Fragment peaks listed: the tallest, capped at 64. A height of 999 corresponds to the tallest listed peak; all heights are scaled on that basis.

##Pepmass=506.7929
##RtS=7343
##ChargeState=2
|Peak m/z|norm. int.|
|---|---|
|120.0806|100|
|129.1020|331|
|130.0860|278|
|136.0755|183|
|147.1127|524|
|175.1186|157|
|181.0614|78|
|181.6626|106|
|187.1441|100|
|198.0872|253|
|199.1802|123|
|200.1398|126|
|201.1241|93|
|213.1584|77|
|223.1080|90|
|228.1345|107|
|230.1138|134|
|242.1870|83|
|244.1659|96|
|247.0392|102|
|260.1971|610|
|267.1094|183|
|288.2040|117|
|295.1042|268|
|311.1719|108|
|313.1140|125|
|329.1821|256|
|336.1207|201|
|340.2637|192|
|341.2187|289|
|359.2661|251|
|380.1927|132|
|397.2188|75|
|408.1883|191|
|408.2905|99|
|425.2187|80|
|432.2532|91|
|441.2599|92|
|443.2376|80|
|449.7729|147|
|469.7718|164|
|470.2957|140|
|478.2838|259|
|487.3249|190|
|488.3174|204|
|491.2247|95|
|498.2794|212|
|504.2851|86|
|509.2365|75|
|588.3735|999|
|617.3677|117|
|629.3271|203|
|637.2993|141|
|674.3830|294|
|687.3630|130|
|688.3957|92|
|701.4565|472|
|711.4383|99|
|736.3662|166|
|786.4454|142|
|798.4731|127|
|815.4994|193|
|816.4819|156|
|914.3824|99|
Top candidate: GGT(-18.01)NLTQVLK
Estimated confidence: 0.90
Elemental formula: C44H77N13O14
Explained intensity: 64%
Bond coverage: 9 of 9
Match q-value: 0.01
Neutral mass: 1011.571 Da
Annotated peaks: y1 (147.1127), y2 (260.1971), y3 (359.2661), y4 (487.3249), y5 (588.3735), y6 (701.4565), y7 (815.4994), y8(2+) (449.7729), y9(2+) (478.2838), b3 (198.0872), b5 (425.2187), y1-H2O (129.1020), y1-NH3 (130.0860), y2-H2O (242.1870), y4-NH3 (470.2957), y7-NH3 (798.4731), y8-NH3(2+) (441.2599), y9-NH3(2+) (469.7718), b4-NH3 (295.1042), b5-NH3 (408.1883), b6-NH3 (509.2365), b7-NH3 (637.2993), b8-NH3 (736.3662), a5 (397.2188), p-NH3(2+) (498.2794), internal NL-CO (200.1398), internal VL (213.1584), internal NL (228.1345), internal TQ (230.1138), internal T(-18.01)NL (311.1719), internal NLT (329.1821), internal QVL (341.2187)

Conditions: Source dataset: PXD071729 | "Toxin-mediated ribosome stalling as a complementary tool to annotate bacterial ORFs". The sample was obtained from Mycobacterium tuberculosis H37Rv. The proteins had been digested by trypsin. Measurements were performed with Orbitrap Eclipse as the instrument.